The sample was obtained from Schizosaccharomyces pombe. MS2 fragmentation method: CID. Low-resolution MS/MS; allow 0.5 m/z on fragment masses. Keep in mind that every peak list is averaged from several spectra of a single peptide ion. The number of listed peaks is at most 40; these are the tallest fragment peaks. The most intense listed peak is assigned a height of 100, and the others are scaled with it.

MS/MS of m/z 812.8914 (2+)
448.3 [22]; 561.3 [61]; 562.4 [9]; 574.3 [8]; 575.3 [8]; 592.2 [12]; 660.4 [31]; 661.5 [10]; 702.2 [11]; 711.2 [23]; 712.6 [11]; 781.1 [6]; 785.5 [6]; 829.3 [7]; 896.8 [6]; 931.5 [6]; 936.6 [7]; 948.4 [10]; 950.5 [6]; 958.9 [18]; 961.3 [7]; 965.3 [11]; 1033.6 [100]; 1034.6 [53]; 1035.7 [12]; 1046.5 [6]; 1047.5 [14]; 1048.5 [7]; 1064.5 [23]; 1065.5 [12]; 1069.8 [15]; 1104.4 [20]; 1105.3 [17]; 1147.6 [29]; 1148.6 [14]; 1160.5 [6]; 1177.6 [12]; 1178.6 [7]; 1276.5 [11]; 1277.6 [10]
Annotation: 448.3: y3 | 561.3: y4 | 562.4: y4 iso1 | 574.3: b5-H2O or y9(2+) | 575.3: b5-NH3 | 592.2: b5 | 660.4: y5 | 661.5: y5 iso1 | 712.6: y11(2+) | 936.6: y7 | 948.4: b8-NH3 | 965.3: b8 | 1033.6: y8 | 1034.6: y8 iso1 | 1046.5: b9-H2O | 1047.5: b9-NH3 | 1048.5: b9-NH3 iso1 | 1064.5: b9 | 1065.5: b9 iso1 | 1147.6: y9 | 1148.6: y9 iso1 | 1160.5: b10-NH3 | 1177.6: b10 | 1178.6: b10 iso1 | 1276.5: y10 | 1277.6: y10 iso1
Possible identities:
* SNFENPEFVLSRW 0.99
Modified residues: none
Formula: C75H105N19O22
Theoretical neutral mass: 1623.7682 Da
Intensity explained: 76%
Backbone bonds with an ion: 8 of 12
Source protein: Probable pyruvate dehydrogenase protein X component, mitochondrial (SPCC1259.09c, O94709)
Location: 444-456